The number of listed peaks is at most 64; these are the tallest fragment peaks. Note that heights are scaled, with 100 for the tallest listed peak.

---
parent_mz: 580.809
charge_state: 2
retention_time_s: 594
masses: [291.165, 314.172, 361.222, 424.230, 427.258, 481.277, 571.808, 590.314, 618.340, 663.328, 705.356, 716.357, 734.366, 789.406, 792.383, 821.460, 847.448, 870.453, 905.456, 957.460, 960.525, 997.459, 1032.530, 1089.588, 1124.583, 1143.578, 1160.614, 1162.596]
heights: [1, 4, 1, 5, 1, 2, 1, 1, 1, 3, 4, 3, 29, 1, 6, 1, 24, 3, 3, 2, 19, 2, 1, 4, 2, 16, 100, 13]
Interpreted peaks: 291.165 (y3 +SGK); 663.328 (y6 +DKQ[Deamidated]); 734.366 (y7 +A); 847.448 (y8 +I); 424.230 (y8++); 960.525 (y9 +I); 1089.588 (y10 +E); 314.172 (b3 +AEI); 427.258 (b4 +I); 870.453 (b8); 716.357 (y7-H2O); 571.808 (parent-H2O++); 1160.614 (parent)
Plausible peptides:
  AEIIADKQ[Deamidated]SGK (probable)
Calculated mass: 1159.6085 Da
Backbone bonds with an ion: 6 of 10
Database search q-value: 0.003
Protein match: Heterogeneous nuclear ribonucleoprotein A0 (HNRNPA0, Q13151)
Taxon: Homo sapiens
Measured neutral mass: 1159.603 Da
Order not fixed by the main ion series: D6-Q8, S9-K11

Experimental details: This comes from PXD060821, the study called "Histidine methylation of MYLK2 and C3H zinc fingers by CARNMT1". Organisms in this study: Caenorhabditis elegans and Homo sapiens. Experimental condition: strain: Flp-In T-REx 293 (HEK293-derived). For digestion, trypsin was used. The data come from timsTOF Pro.